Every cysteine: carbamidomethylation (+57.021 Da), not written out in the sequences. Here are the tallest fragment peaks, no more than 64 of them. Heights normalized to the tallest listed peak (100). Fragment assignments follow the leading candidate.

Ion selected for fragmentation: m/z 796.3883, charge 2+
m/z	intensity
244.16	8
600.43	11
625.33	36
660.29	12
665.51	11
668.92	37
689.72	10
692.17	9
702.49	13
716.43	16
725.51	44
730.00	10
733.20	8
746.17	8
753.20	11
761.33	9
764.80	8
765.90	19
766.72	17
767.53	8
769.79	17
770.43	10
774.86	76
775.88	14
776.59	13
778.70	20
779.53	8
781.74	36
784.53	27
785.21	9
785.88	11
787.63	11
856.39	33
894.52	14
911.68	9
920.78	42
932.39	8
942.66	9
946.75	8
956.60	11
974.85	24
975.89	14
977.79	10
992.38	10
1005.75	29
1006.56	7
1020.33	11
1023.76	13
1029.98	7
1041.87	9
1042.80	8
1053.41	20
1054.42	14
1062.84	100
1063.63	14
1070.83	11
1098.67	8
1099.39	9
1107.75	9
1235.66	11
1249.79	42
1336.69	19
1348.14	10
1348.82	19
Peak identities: 244.16 -> y2; 600.43 -> y5; 894.52 -> y7; 1023.76 -> y8; 1249.79 -> y10; 625.33 -> y10++; 1336.69 -> y11; 668.92 -> y11++; 725.51 -> y12++; 992.38 -> b8; 1235.66 -> b10; 1348.82 -> b11; 787.63 -> prec-H2O++
Candidate: (+43.01)-VISPEEYMNELPK
How sure: fairly confident, 85%
Also possible: none
PTMs: carbamylation on the N-terminus
Monoisotopic mass: 1590.7600 Da
Cleavages seen: 8 of 12
From protein: Asparagine synthetase [glutamine-hydrolyzing] 1 (asnB, P54420)
Taxon: Bacillus subtilis
Neutral mass: 1590.762 Da

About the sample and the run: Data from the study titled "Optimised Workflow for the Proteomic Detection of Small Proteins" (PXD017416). Derived from Bacillus subtilis subsp. subtilis str. 168. It compares small protein enrichment on small-pore solid phase material, alternative proteases to trypsin (Lys-C, Arg-C, chymotrypsin) and a proteogenomic search database, and applies the protocol to cells grown under 14 conditions. Experimental condition: strain: 168 trp+; material: cells; extract: Lys-C digest; method: LTQ Orbitrap Elite, CID. The protease used was trypsin. The fragmentation method was CID. Fragment masses are of low resolution, good to about 0.5 m/z.